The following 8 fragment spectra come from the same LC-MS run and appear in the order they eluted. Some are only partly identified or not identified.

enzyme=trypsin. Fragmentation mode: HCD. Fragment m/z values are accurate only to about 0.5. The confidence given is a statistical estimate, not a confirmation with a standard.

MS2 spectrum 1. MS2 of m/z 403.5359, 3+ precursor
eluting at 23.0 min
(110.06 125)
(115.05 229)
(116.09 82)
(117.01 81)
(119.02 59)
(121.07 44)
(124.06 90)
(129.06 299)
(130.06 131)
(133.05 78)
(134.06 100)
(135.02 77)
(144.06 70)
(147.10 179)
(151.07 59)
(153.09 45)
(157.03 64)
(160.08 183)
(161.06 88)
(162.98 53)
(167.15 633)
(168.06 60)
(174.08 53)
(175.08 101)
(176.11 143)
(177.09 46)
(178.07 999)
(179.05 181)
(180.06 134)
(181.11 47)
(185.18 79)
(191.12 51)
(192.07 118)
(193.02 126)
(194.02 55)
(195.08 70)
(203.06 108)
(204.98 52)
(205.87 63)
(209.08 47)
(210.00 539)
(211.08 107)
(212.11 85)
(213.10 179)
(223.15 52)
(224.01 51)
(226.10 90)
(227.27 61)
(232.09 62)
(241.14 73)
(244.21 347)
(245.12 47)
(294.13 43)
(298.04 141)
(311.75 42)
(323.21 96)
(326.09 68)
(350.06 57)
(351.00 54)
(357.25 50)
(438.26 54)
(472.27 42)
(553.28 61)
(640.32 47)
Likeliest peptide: (cam)-HKDDSPDLPK
Confidence: likely
Not ruled out: H(cam)KDDSPDLPK (unlikely)
Localization is not certain.
Marked peaks (top candidate):
147.10,y1
244.21,y2
357.25,y3
472.27,y4
195.08,b1
323.21,b2
438.26,b3
553.28,b4
640.32,b5
129.06,y1-H2O
226.10,y2-H2O
167.15,a1
110.06,immonium H

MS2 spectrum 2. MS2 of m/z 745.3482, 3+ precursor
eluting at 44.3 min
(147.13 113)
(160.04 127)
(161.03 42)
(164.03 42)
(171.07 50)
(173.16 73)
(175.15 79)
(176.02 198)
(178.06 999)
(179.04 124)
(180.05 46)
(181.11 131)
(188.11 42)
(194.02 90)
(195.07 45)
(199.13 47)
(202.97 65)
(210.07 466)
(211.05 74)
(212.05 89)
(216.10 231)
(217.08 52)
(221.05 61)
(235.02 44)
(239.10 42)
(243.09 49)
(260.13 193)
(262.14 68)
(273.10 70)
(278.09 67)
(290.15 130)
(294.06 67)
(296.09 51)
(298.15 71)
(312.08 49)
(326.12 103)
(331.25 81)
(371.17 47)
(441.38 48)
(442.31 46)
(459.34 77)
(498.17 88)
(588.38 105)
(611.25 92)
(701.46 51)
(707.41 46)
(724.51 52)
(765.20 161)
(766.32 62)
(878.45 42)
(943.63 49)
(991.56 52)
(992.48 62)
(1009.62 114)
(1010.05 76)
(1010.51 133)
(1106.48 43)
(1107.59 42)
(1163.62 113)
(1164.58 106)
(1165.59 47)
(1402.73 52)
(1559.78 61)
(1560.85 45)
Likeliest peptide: TNGC(cam)PGRLSPSPEDWRM(ox)TR picked at isotope +1
Confidence: likely
Marked peaks:
175.15,y1
212.05,y3++
290.15,y4++
765.20,y5
1106.48,y8
216.10,b2
273.10,b3
943.63,b9
991.56,y7-H2O
992.48,y7-NH3
588.38,y9-H2O++
199.13,b2-NH3
188.11,a2
1009.62,y17++ or y7
766.32,y5 isotope

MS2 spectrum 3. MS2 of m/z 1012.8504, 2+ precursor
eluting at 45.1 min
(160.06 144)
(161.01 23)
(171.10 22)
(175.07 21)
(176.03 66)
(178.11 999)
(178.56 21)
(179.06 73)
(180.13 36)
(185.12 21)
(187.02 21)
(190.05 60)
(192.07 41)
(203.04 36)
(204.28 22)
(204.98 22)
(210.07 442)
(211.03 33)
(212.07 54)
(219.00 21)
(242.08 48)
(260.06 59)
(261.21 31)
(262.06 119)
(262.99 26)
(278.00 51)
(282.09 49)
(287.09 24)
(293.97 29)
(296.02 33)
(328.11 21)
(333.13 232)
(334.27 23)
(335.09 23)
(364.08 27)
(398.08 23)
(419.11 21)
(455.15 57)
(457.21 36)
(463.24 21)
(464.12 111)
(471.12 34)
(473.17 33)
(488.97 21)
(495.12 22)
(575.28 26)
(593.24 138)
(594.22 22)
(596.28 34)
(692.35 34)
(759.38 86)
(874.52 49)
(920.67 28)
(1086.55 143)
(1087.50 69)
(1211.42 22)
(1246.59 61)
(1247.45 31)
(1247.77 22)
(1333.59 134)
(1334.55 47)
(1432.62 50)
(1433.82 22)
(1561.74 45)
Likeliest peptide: (cam)-C(cam)DMEVSC(cam)PDDYTC(cam)C(cam)R
Confidence: possible
Not ruled out: C(cam)D(cam)MEVSC(cam)PDDYTC(cam)C(cam)R (unlikely)
Localization is not certain.
Marked peaks (top candidate):
175.07,y1
335.09,y2
596.28,y4
759.38,y5
874.52,y6
1086.55,y8
1246.59,y9
1333.59,y10
1432.62,y11
1561.74,y12
333.13,b2
464.12,b3
593.24,b4
692.35,b5
575.28,b4-H2O
190.05,a1
594.22,b4 isotope
1087.50,y8 isotope
1247.45,y9 isotope
1334.55,y10 isotope
1433.82,y11 isotope

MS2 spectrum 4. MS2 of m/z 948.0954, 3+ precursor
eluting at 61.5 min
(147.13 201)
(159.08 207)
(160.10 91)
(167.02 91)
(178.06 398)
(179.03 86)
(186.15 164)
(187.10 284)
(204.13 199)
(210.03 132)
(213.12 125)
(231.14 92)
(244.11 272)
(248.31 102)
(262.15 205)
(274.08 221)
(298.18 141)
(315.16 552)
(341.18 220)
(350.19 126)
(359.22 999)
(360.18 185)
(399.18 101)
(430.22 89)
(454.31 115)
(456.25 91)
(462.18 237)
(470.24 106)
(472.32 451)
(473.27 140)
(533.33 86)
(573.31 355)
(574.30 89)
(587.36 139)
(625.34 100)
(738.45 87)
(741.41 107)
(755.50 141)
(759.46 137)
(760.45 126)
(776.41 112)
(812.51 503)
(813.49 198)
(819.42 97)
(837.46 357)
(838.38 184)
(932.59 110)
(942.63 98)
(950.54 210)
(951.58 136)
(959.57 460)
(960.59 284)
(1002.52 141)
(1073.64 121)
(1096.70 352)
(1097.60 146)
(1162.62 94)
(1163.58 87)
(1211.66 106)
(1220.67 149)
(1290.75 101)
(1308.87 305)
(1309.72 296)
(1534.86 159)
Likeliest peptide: ADQFANEWGQSGKDPN(deam)HFGPADLPDK
Confidence: probable
Marked peaks:
147.13,y1
262.15,y2
359.22,y3
472.32,y4
587.36,y5
755.50,y7
812.51,y8
959.57,y9
1096.70,y10
1211.66,y11
1308.87,y12
187.10,b2
315.16,b3
462.18,b4
533.33,b5
942.63,b17++
244.11,y2-H2O
341.18,y3-H2O
454.31,y4-H2O
738.45,y7-NH3
298.18,b3-NH3
776.41,b7 or y14++
159.08,immonium W
360.18,y3 isotope
473.27,y4 isotope
813.49,y8 isotope
960.59,y9 isotope
1097.60,y10 isotope
1309.72,y12 isotope

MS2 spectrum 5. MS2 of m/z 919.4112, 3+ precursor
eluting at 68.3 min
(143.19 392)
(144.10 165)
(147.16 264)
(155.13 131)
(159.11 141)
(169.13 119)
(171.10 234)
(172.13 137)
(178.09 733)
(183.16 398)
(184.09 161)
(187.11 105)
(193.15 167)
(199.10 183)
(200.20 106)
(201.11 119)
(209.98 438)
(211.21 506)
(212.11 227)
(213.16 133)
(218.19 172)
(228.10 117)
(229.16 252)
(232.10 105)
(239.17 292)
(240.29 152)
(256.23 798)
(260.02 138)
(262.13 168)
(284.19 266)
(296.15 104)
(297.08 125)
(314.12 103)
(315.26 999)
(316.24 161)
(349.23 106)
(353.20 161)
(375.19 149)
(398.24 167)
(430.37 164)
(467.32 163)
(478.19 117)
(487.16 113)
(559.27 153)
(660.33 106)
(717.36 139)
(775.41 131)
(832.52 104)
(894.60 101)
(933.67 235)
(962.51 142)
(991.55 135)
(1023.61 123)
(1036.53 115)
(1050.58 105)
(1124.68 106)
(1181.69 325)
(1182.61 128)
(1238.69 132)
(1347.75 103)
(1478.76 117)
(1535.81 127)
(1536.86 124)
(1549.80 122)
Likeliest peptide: none found

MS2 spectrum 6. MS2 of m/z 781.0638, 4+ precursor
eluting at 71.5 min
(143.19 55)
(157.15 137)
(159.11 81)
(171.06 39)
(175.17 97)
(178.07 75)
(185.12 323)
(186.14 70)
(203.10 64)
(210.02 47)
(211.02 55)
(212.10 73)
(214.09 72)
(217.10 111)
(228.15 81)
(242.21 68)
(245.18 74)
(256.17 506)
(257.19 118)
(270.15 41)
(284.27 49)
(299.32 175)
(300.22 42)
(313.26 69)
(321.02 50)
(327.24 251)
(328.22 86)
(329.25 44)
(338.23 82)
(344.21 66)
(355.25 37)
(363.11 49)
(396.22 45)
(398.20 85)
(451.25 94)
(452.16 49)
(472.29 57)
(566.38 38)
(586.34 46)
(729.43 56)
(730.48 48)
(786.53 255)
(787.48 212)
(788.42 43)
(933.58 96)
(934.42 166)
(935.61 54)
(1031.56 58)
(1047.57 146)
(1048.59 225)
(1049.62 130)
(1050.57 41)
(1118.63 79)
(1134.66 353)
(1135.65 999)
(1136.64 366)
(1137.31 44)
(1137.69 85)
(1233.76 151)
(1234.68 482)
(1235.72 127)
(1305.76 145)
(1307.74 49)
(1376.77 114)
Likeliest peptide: LQSGAWGC(cam)C(cam)PFVQAVC(cam)C(cam)EDHVHC(cam)C(cam)PS
Confidence: possible
Marked peaks:
203.10,y2
363.11,y3
242.21,b2
185.12,y2-H2O
214.09,a2
159.11,immonium W

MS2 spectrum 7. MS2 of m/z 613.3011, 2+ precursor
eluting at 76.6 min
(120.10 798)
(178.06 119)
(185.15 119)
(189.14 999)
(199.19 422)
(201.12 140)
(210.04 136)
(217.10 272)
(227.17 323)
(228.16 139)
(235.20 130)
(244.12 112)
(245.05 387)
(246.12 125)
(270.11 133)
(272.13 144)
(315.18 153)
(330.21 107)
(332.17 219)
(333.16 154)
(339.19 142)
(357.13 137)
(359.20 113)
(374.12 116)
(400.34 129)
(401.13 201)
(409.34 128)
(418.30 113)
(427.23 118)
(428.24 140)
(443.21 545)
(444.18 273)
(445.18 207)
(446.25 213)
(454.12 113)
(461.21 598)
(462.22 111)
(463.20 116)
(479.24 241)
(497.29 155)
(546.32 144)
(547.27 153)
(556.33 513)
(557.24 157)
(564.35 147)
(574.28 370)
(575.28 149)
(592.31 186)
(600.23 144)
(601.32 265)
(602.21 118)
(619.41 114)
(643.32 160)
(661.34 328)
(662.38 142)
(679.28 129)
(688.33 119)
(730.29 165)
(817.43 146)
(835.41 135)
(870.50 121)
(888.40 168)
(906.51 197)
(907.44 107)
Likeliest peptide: EDFSLSSSALIG
Confidence: probable
Specificity: one end was not made by the enzyme
Marked peaks:
189.14,y2
547.27,y6
245.05,b2
479.24,b4
592.31,b5
679.28,b6
227.17,b2-H2O
374.12,b3-H2O
461.21,b4-H2O
574.28,b5-H2O
661.34,b6-H2O
835.41,b8-H2O
217.10,a2
564.35,a5
120.10,immonium F
462.22,b4-H2O isotope
575.28,b5-H2O isotope
662.38,b6-H2O isotope

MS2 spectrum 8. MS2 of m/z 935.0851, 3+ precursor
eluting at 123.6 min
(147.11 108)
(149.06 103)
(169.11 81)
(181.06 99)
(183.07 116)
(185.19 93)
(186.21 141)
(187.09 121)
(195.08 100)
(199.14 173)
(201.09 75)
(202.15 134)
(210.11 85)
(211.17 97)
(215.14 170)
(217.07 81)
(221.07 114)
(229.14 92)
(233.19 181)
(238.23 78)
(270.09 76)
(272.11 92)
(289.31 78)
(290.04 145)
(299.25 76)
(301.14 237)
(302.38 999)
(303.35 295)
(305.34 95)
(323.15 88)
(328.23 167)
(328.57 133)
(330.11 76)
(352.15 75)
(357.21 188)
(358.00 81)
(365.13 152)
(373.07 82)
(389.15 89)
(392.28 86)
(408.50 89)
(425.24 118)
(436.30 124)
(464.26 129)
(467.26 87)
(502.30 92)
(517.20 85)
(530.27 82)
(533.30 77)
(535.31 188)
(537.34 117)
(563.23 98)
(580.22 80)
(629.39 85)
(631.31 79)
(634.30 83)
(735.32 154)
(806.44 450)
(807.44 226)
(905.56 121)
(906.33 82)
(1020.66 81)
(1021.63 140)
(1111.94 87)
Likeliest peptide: YSNVVFLEVDVDDC(cam)QDVAAEC(cam)EVK
Confidence: probable
Marked peaks:
147.11,y1
535.31,y4
735.32,y6
806.44,y7
905.56,y8
365.13,b3
464.26,b4
563.23,b5
357.21,y3-H2O
436.30,a4
807.44,y7 isotope